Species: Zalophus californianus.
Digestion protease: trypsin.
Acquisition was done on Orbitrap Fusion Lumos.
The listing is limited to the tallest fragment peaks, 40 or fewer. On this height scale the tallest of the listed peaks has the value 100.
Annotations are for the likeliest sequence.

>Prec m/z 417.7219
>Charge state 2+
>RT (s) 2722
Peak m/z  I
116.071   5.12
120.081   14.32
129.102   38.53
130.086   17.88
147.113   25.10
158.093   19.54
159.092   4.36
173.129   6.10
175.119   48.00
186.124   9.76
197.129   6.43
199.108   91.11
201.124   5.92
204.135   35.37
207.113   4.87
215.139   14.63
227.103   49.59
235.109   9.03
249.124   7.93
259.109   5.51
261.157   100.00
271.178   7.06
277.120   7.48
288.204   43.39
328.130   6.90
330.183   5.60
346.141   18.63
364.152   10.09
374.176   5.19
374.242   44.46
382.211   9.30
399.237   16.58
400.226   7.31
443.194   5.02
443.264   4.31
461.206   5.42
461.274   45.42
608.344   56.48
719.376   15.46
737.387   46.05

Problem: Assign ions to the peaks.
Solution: {"y1": 147.11, "y2": 204.14, "y3": 261.16, "y4": 374.24, "y5": 461.27, "y6": 608.34, "y7": 737.39, "b2": 227.10, "b3": 374.18, "b4": 461.21, "y1-H2O": 129.10, "y1-NH3": 130.09, "y2-H2O": 186.12, "y5-H2O": 443.26, "y7-H2O": 719.38, "b4-H2O": 443.19, "a2": 199.11, "int. SL-CO": 173.13, "int. SL": 201.12, "int. FS-CO": 207.11, "int. FS": 235.11, "int. EF-CO": 249.12, "int. EF-H2O": 259.11, "int. EF": 277.12, "int. EFS-H2O": 346.14, "int. EFS": 364.15, "imm F": 120.08}

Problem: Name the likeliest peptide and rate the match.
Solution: PEFSLGGK [confident, 99%]

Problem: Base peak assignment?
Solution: The ion y3 accounts for m/z 261.157: the last 3 residues (GGK), charge 1+.